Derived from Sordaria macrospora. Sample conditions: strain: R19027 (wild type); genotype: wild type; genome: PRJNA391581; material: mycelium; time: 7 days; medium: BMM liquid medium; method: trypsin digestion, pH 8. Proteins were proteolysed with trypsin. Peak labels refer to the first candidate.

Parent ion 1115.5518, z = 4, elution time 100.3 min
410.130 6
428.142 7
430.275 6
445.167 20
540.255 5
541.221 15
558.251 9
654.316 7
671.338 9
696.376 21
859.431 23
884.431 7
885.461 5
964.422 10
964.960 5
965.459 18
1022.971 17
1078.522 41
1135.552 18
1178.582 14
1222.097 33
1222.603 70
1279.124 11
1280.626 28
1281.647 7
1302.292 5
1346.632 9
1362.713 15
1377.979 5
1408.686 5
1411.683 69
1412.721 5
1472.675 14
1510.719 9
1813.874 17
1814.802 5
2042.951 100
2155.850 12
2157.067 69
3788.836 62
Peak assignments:
428.142 → b4-NH3
430.275 → y4
445.167 → b4
541.221 → b5-NH3
558.251 → b5
654.316 → b6-NH3
671.338 → b6
696.376 → y6
859.431 → y7
964.960 → y17++
1078.522 → y19++
1178.582 → y21++
1222.097 → y22++
1222.603 → y22++ M+1
1280.626 → y11
1411.683 → y12
1813.874 → y16
2042.951 → y18
3788.836 → y34
Best match: NNTDLLSEILSDKSDEEISSLLNDTTTVMGNHLYHEAALR, probable, 90%
Modifications: none; Formula: C188H304N52O71S; Theoretical neutral mass: 4458.1497 Da; Backbone bonds with an ion: 14 of 39; Species: Sordaria macrospora; Neutral mass: 4458.178 Da; Stretches of unproven order: N1-D4, S7-I18, S20-L21, T25-V28, G30-L33, H35-E36, A37-R40